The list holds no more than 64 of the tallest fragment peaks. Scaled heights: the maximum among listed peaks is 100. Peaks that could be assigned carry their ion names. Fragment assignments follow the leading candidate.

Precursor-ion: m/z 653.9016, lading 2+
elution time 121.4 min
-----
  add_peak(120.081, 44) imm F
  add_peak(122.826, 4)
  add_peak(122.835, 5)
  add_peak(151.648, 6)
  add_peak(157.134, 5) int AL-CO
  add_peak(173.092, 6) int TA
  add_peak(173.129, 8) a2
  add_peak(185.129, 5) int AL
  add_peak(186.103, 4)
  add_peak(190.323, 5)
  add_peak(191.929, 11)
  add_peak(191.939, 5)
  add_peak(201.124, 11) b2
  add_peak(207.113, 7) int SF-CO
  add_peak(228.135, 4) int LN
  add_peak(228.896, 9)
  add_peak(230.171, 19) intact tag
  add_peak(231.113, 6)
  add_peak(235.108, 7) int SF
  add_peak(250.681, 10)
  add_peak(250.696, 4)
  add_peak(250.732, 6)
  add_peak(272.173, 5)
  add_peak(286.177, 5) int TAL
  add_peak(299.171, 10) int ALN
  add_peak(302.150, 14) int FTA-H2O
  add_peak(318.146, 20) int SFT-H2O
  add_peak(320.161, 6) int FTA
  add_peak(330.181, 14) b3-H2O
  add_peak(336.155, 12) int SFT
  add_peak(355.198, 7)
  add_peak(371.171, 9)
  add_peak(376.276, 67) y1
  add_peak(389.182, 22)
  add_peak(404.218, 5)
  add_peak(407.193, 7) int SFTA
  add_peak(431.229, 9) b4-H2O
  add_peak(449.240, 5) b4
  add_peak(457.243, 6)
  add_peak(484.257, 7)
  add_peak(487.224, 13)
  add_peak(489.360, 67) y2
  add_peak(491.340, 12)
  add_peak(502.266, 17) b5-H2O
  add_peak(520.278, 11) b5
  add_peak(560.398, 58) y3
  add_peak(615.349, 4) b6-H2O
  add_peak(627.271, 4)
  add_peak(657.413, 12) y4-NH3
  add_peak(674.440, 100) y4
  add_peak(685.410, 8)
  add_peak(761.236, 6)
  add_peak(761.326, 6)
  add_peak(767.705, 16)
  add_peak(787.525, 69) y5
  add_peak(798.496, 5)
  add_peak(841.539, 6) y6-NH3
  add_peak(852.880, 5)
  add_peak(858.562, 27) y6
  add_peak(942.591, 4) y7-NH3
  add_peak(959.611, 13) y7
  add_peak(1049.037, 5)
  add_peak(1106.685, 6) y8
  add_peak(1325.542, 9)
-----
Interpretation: LSFTALNALK(+229.16)
Chance of being right: 0.99
PTMs: a TMT 6/10/11-plex tag on K10; Calculated mass: 1305.7859 Da; Matched intensity: 75%; Backbone bonds with an ion: 8 of 9; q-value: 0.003; Protein match: Formate--tetrahydrofolate ligase (fhs, A0AAP8J335); Position in protein: 42-51; Order not shown by the fragments: L1-S2

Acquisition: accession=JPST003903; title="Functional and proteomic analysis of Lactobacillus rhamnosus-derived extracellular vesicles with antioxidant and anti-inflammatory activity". The origin of the sample is Lacticaseibacillus rhamnosus. Digest: trypsin. The fragments were produced by HCD.